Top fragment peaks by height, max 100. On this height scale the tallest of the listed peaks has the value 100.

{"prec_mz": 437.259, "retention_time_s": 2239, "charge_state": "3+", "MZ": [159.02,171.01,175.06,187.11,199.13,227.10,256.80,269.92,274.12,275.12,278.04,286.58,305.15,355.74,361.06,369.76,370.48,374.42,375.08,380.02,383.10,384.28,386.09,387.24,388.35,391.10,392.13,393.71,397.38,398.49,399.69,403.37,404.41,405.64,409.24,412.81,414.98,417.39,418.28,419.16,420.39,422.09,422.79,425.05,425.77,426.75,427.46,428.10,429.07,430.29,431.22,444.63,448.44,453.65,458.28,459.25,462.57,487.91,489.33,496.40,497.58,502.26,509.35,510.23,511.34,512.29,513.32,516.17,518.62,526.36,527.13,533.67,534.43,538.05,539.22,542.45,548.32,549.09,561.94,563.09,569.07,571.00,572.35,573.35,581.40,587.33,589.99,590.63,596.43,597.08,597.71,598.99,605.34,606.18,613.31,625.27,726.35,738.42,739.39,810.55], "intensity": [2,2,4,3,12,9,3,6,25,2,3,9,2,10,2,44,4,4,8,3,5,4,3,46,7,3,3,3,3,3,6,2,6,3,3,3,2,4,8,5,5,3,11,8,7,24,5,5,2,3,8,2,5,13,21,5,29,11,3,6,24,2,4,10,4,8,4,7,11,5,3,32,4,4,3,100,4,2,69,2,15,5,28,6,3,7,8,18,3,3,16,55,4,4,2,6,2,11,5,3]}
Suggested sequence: ILREPENALVR, 0.99
Modified residues: none
Formula: C57H100N18O17
Calculated mass: 1308.7514 Da
Intensity explained: 49%
Backbone bonds with an ion: 8 of 10
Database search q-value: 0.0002
Neutral mass: 1308.755 Da
Order not shown by the fragments: R3-E4, P5-E6
Assigned peaks: 542.45 y9^2+; 598.99 y10^2+; 387.24 y3; 369.76 b6^2+; 462.57 b8^2+; 572.35 y5; 274.12 y2; 426.75 b7^2+; 458.28 y4; 199.13 a2; 518.62 b9^2+; 738.42 b6; 510.23 b9-NH3^2+ or b9-H2O^2+; 227.10 b2; 286.58 y5^2+; 512.29 b4; 388.35 y3 13C; 573.35 y5 13C; 459.25 y4 13C; 739.39 b6 13C; 175.06 y1

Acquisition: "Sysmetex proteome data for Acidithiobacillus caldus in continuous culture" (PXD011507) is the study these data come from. Organism: Acidithiobacillus caldus. Sample conditions: strain: DSM 8584; genome: GCF_000175575.2; setting: axenic continuous culture, 38 °C; medium: Mackintosh basal salt medium with 5 mM potassium tetrathionate, pH 2.0. The sample was digested using trypsin. Spectra from LTQ Orbitrap Elite, fragmentation method CID. Fragment masses are of low resolution, good to about 0.5 m/z.